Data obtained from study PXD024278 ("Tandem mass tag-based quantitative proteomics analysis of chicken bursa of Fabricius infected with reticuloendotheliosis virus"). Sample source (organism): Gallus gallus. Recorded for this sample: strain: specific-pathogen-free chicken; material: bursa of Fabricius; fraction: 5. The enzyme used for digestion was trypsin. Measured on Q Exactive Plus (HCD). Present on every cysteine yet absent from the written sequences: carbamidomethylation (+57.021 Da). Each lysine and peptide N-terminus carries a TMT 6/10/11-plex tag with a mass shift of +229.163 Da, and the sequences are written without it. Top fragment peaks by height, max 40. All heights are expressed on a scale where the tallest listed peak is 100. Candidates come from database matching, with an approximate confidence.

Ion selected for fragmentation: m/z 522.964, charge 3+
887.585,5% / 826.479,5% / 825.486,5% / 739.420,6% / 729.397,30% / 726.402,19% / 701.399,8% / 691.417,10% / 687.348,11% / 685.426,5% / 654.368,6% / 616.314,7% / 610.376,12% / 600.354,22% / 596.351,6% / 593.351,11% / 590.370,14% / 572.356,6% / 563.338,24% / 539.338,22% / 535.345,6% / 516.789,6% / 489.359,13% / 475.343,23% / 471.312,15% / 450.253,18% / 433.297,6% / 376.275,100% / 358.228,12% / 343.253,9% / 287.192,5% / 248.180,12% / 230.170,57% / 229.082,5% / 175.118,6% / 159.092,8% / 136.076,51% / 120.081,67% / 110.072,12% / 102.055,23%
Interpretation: GAIEEFTDVK
Assignment confidence: 99%
Formula: C65[13C]8H117N13[15N]2O22 | Calculated monoisotopic mass: 1565.8707 Da | Backbone bonds with an ion: 9 of 9 | Order taken from the database: none
Peak labels:
m/z 102.055: immonium E
m/z 120.081: immonium F
m/z 230.170: tag ion
m/z 287.192: b1
m/z 358.228: b2
m/z 376.275: y1
m/z 471.312: b3
m/z 475.343: y2
m/z 572.356: y3-H2O
m/z 590.370: y3
m/z 600.354: b4
m/z 691.417: y4
m/z 701.399: a5
m/z 729.397: b5